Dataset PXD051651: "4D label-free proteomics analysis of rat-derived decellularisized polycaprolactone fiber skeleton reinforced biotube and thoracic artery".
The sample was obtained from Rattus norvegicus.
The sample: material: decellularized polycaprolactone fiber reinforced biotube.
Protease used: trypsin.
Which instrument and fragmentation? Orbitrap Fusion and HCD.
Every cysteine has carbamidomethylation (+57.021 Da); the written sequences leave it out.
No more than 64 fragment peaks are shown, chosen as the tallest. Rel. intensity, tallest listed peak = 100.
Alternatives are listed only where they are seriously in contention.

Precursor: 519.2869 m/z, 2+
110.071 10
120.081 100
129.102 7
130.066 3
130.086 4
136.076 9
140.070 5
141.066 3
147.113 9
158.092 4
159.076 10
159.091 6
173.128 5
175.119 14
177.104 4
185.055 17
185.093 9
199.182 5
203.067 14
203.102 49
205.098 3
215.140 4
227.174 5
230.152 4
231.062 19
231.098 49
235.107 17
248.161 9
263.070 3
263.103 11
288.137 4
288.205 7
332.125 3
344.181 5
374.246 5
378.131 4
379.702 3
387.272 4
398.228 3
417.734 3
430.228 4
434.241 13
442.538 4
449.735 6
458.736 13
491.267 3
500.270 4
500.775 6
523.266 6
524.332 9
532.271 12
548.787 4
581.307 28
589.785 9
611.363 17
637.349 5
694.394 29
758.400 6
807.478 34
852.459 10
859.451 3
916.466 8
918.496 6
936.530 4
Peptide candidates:
1) TEIIFWTK: 99%
Mods: none; Formula: C51H76N10O13; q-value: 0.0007; Taxon: Rattus norvegicus; Order taken from the database: none
What each peak is:
120.08  imm(F)
231.10  b2
203.10  a2
807.48  y6
694.39  y5
581.31  y4
434.24  y3
248.16  y2
147.11  y1
129.10  y1-18
159.09  imm(W)
227.17  internal-II
344.18  b3
374.25  internal-IIF
199.18  internal-II-28
130.09  y1-17
288.14  internal-WT
936.53  y7
230.15  y2-18
Probable co-eluting peptide: DDFDFGTM(ox)SHVIR/3 at m/z 519.23, with y1 175.12, b2 231.06, y2 288.21, b3 378.13, y3 387.27, y4 524.33, y5 611.36, y6 758.40, y7 859.45, y8 916.47